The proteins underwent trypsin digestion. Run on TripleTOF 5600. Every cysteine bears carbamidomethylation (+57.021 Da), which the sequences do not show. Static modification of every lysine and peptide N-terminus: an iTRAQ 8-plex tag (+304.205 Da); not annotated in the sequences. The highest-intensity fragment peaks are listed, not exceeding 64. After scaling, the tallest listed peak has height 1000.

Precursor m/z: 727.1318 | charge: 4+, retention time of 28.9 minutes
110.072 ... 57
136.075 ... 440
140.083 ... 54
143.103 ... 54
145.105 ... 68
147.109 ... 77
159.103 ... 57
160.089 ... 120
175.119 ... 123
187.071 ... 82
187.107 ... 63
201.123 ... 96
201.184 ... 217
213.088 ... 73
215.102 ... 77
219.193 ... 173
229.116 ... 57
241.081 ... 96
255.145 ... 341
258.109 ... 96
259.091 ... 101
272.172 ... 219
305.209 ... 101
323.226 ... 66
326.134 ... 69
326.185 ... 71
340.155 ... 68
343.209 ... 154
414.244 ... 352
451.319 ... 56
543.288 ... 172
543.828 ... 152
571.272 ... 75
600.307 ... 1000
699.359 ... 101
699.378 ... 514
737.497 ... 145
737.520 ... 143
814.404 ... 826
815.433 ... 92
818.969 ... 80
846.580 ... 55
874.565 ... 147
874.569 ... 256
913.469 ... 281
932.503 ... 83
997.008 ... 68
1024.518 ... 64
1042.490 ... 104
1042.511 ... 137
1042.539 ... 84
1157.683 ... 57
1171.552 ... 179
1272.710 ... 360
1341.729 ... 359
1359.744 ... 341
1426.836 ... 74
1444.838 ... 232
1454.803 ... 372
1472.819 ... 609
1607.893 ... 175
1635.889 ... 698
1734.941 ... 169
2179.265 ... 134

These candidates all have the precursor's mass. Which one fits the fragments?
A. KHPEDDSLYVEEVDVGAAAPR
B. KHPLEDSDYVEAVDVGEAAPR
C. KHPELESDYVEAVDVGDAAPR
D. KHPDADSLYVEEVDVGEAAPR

KHPDADSLYVEEVDVGEAAPR, listed as D. Matches among the b and y ions: 6 for A, 11 for B, 6 for C and 20 for D.

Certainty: secure
Matched peaks: 175.119 [y1] | 272.172 [y2] | 343.209 [y3] | 414.244 [y4] | 543.288 [y5] | 600.307 [y6] | 699.378 [y7] | 814.404 [y8] | 913.469 [y9] | 1042.511 [y10] | 1171.552 [y11] | 874.569 [b2] | 543.828 [b4^2] | 1157.683 [b5] | 1272.710 [b6] | 1359.744 [b7] | 1472.819 [b8] | 1635.889 [b9] | 1734.941 [b10] | 932.503 [b11^2] | 255.145 [y2-NH3] | 326.185 [y3-NH3] | 1341.729 [b7-H2O] | 1454.803 [b8-H2O] | 846.580 [a2] | 1444.838 [a8] | 1607.893 [a9] | 187.071 [int DA] | 187.107 [int VD-CO] | 201.123 [int SL] | 213.088 [int PD] | 215.102 [int VD] | 229.116 [int VE] | 241.081 [int EE-H2O] | 258.109 [int GEA] | 259.091 [int EE] | 110.072 [immonium H] | 136.075 [immonium Y] | 305.209 [whole tag]